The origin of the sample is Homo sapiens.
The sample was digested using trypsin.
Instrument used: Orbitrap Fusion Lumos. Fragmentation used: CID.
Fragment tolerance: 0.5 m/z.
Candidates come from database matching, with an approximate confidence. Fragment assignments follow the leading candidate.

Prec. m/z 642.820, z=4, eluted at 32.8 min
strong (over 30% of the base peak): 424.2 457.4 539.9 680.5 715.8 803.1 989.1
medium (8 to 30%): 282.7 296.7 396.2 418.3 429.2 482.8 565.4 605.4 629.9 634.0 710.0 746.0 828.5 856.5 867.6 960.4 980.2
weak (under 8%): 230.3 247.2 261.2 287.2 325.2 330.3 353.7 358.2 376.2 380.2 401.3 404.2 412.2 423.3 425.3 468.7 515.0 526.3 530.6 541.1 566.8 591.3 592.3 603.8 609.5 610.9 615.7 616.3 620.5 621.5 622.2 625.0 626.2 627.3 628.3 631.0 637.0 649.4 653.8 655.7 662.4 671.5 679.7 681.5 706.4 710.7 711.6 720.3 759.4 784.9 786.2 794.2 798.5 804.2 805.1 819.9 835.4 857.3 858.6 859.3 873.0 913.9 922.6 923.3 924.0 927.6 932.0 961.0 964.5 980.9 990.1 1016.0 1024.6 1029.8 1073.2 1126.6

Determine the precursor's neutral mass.
2567.251 Da = 4 × (m/z − 1.00728).

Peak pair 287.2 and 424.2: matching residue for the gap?
They sit 137.0 apart, and that matches histidine (H) (residue mass 137.1).

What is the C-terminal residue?
The residue is arginine (R).

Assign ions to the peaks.
b1 287.2
b4²⁺ 296.7
a2 396.2
b7²⁺ 418.3
b2 424.2
b2 13C 425.3
y5²⁺ 457.4
b8²⁺ 482.8
b9²⁺ 539.9
y7²⁺ 565.4
b4 592.3
b10²⁺ 605.4
y8²⁺ 629.9
y9²⁺ 680.5
b6 706.4
y17-H2O³⁺ or y17-NH3³⁺ 710.0
y17³⁺ 715.8
b12²⁺ 720.3
y10²⁺ 746.0
y11²⁺ 803.1
b14²⁺ 828.5
b7 835.4
y12²⁺ 867.6
y13²⁺ 932.0
y14²⁺ 960.4
y15-H2O²⁺ 980.2
y15²⁺ 989.1
y16²⁺ 1024.6

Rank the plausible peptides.
1) (tmt)-GHPAGGEENMTETDAFYK(tmt)R (almost certain)

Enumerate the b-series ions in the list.
b1, b2, b4, b6, b7, b8, b9, b10, b12 and b14.